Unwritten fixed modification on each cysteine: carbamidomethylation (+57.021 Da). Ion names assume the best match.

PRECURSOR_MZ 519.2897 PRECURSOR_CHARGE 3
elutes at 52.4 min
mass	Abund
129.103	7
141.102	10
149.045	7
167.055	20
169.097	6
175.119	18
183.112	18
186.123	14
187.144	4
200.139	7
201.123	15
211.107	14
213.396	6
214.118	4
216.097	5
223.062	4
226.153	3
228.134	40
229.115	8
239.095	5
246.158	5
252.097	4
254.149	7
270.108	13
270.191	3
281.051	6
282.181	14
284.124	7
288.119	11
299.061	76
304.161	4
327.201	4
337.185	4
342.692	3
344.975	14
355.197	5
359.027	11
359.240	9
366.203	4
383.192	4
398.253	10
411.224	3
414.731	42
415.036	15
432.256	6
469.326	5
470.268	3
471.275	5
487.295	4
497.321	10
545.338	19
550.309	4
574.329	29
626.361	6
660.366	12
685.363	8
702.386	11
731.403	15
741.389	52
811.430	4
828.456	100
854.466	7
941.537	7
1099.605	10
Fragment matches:
ion	m/z
y1 +R	175.119
y2 +A	246.158
y3 +L	359.240
y4 +Q	487.295
y5 +S	574.329
y6 +Q	702.386
b2 +RL	270.191
b3 +Q	398.253
b4 +V	497.321
b5 +E	626.361
b6 +D	741.389
b7 +L	854.466
y4-NH3	470.268
y6-NH3	685.363
y6-H2O++	342.692
a4	469.326
Sequence: RLQVEDLQSQLAR
Match confidence: 99%
Mods: none
Elemental formula: C65H114N22O22
Calculated mass: 1554.8478 Da
Error: -0.3 ppm
Explained intensity: 23%
Precursor neutral mass: 1554.847 Da
Residues the ladder does not order: R1-L2
Probably mixed in: LNVEGTLPADLKER (3+, m/z 518.95): b2 228.134, y2 304.161, b3 327.201, y3 432.256, y4 545.338, y5 660.366, y6 731.403, y7 828.456, y8 941.537, y10 1099.605

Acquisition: The sample originates from Dreissena polymorpha. Protein digestion was performed with trypsin. Spectrometer: Q Exactive HF.